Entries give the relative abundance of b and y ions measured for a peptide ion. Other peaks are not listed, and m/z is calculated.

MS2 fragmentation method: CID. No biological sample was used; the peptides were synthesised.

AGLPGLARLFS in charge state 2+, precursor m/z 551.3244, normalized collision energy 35
242.150 2 b3
253.118 2 y2
396.224 1 b5
425.269 2 b9 2+
430.753 100 y8 2+
487.295 8 y9 2+
498.803 45 b10 2+
509.308 6 b6
515.806 10 y10 2+
580.345 2 b7
593.341 6 y5
706.425 2 y6
736.446 3 b8
763.446 3 y7
849.531 6 b9
860.499 15 y8
996.599 2 b10

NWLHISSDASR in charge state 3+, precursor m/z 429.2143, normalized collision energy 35
224.611 1 y4 2+
262.151 1 y2
301.130 12 b2
333.188 4 y3
368.185 6 y7 2+
376.198 2 b6 2+
414.214 2 b3
419.714 4 b7 2+
436.715 3 y8 2+
448.215 4 y4
493.257 100 y9 2+
535.247 7 y5
551.273 3 b4
586.296 7 y10 2+
622.279 4 y6
735.363 2 y7

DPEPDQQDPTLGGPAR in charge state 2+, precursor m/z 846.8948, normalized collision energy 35
342.130 11 b3
343.209 6 y3
400.230 9 y4
439.182 2 b4
457.252 36 y5
554.209 7 b5
570.336 14 y6
627.807 2 y12 2+
671.383 5 y7
676.334 99 y13 2+
682.268 13 b6
740.855 16 y14 2+
768.436 100 y8
789.381 25 y15 2+
810.326 15 b7
883.463 32 y9
925.353 39 b8
1011.522 17 y10
1022.406 2 b9
1123.454 7 b10
1139.580 13 y11
1236.538 14 b11
1254.607 5 y12
1293.559 5 b12
1350.581 2 b13
1351.660 37 y13
1480.703 2 y14
1518.671 3 b15

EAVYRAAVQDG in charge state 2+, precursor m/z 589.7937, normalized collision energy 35
191.066 11 y2
201.087 4 b2
300.155 6 b3
319.125 52 y3
418.193 42 y4
430.735 5 b8 2+
440.220 3 y8 2+
463.219 3 b4
489.230 15 y5
494.764 47 b9 2+
525.272 5 y10 2+
552.278 24 b10 2+
560.267 15 y6
619.320 14 b5
690.357 12 b6
716.369 15 y7
761.394 60 b7
860.462 100 b8
879.432 32 y8
978.500 10 y9
988.521 25 b9

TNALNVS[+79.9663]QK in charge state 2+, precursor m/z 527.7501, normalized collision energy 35
216.098 67 b2
275.171 5 y2
287.135 44 b3
384.686 5 y6 2+
400.219 93 b4
420.205 5 y7 2+
442.170 90 y3
477.226 11 y8 2+
514.262 17 b5
541.238 20 y4
613.330 27 b6
655.281 57 y5
768.365 50 y6
780.329 6 b7
839.402 100 y7
908.387 11 b8
953.445 2 y8

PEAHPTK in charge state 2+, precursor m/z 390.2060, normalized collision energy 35
147.113 18 y1
227.103 33 b2
248.160 2 y2
266.629 6 b5 2+
298.140 10 b3
317.153 26 b6 2+
341.680 9 y6 2+
345.213 93 y3
435.199 56 b4
482.272 4 y4
532.251 6 b5
553.309 100 y5
633.299 40 b6
682.352 42 y6

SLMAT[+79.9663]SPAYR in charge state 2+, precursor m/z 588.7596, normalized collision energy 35
175.119 5 y1
201.123 9 b2
297.156 1 y5 2+
332.164 11 b3
338.182 7 y2
403.201 7 b4
409.219 4 y3
423.181 4 y7 2+
488.702 100 y8 2+
506.272 31 y4
545.244 11 y9 2+
593.304 4 y5
671.247 2 b6
768.300 1 b7
774.318 15 y6
839.337 3 b8
845.355 24 y7
976.396 20 y8
1002.400 2 b9

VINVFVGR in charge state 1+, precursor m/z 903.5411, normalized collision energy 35
327.203 100 b3
331.209 14 y3
426.271 69 b4
478.277 44 y4
573.340 67 b5
577.346 62 y5
672.408 43 b6
691.389 30 y6
729.429 10 b7
804.473 2 y7

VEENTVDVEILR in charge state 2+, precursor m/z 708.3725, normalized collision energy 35
229.118 8 b2
288.203 9 y2
358.161 6 b3
372.716 1 y6 2+
401.287 14 y3
472.204 6 b4
529.796 1 y9 2+
530.330 37 y4
573.251 13 b5
594.317 12 y10 2+
629.398 19 y5
658.838 3 y11 2+
672.320 21 b6
744.425 100 y6
787.347 7 b7
843.493 52 y7
886.415 6 b8
944.541 22 y8
1015.458 4 b9
1058.584 21 y9
1128.542 5 b10
1187.627 27 y10
1241.626 4 b11

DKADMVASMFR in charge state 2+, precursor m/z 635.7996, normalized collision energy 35
244.129 11 b2
281.121 1 b5 2+
315.166 12 b3
322.187 5 y2
355.686 4 y6 2+
366.173 2 b7 2+
421.207 1 y7 2+
430.193 20 b4
453.228 13 y3
475.210 5 b9 2+
478.720 1 y8 2+
514.239 5 y9 2+
540.260 36 y4
548.744 8 b10 2+
561.234 25 b5
578.286 42 y10 2+
611.297 83 y5
660.302 24 b6
710.365 59 y6
731.339 12 b7
818.371 5 b8
841.406 53 y7
949.412 5 b9
956.433 70 y8
1027.470 100 y9
1096.480 2 b10

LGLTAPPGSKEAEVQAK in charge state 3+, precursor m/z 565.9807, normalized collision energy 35
171.113 2 b2
218.150 2 y2
284.197 7 b3
346.208 2 y3
385.245 10 b4
387.703 4 y7 2+
445.277 7 y4
451.751 7 y8 2+
456.282 31 b5
461.771 4 b10 2+
495.267 11 y9 2+
523.777 14 y10 2+
526.293 14 b11 2+
553.334 19 b6
572.304 4 y11 2+
574.320 3 y5
620.830 75 y12 2+
626.333 7 b13 2+
645.357 9 y6
650.387 2 b7
656.349 73 y13 2+
675.867 14 b14 2+
707.409 100 b8
739.896 10 b15 2+
763.415 23 y15 2+
774.399 7 y7
775.415 7 b16 2+
791.925 16 y16 2+
794.441 4 b9
902.494 2 y8

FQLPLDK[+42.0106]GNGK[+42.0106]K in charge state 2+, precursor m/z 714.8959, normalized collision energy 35
276.134 28 b2
317.218 2 y2
374.240 2 y3
389.218 26 b3
415.722 1 y7 2+
442.747 2 b7 2+
472.264 2 y8 2+
486.271 4 b4
488.283 7 y4
520.790 14 y9 2+
528.280 2 b9 2+
545.304 10 y5
577.332 29 y10 2+
599.355 5 b5
641.362 4 y11 2+
830.437 8 y7
884.488 20 b7
941.509 2 b8
943.521 3 y8
1040.573 100 y9
1055.552 3 b9
1112.573 1 b10
1153.658 22 y10
1281.716 6 y11
1282.679 10 b11

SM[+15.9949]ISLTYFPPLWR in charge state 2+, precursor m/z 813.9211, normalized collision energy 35
348.159 2 b3
361.198 4 y2
435.191 2 b4
548.275 4 b5
571.335 6 y4
649.323 7 b6
668.388 100 y5
696.887 4 y11 2+
770.405 3 y12 2+
959.454 29 b8
978.520 19 y7
1056.507 2 b9
1079.567 21 y8
1192.651 4 y9
1266.644 4 b11
1279.683 5 y10
1392.767 2 y11
1452.723 2 b12

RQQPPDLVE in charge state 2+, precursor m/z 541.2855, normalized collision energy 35
247.129 7 y2
285.167 2 b2
360.213 1 y3
413.226 25 b3
418.225 12 b7 2+
467.759 100 b8 2+
510.278 9 b4
669.345 21 y6
722.358 3 b6
797.404 1 y7
835.442 18 b7
934.510 22 b8